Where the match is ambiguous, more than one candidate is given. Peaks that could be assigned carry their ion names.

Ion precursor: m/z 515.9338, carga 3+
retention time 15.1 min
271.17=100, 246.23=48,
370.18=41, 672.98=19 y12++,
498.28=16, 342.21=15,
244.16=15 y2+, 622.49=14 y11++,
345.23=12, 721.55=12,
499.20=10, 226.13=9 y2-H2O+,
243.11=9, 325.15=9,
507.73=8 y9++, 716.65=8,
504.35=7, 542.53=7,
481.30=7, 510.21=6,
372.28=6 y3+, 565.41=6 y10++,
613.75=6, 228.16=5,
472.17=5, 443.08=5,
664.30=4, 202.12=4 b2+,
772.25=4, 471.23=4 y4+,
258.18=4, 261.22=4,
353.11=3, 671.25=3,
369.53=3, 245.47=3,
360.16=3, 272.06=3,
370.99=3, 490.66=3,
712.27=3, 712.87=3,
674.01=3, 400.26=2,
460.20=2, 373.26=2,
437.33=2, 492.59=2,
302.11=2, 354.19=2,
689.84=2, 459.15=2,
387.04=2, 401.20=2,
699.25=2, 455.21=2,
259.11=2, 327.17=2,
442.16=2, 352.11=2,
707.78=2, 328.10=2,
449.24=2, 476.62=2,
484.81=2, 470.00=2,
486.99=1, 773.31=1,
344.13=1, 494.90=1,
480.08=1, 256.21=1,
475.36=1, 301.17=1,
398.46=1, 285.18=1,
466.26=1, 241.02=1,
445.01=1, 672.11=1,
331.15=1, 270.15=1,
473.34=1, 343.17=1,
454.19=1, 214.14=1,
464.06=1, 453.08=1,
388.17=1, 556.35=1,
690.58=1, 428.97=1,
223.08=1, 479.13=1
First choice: NSTNDNKTEAVKPK, near certain
Molecular formula: C63H108N20O25
Calculated mass: 1544.7794 Da
Intensity explained: 16%
Backbone bonds with an ion: 7 of 13
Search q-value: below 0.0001
Species: Bacillus subtilis
Neutral mass: 1544.780 Da
Order not fixed by the main ion series: N1-S2, N6-A10, P13-K14

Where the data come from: The sample comes from Bacillus subtilis subsp. subtilis NCIB 3610 = ATCC 6051 = DSM 10. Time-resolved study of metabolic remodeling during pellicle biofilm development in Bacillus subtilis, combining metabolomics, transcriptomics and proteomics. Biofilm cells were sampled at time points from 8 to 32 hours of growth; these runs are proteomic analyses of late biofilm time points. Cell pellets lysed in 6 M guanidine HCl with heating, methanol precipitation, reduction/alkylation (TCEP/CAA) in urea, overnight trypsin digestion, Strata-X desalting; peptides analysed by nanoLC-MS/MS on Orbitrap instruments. Sample details: strain: NCIB 3610; material: pellicle biofilm cells; time: 28 h. The proteins underwent trypsin digestion. MS2 fragmentation method: HCD. MS2 resolution: low (0.5 m/z tolerance).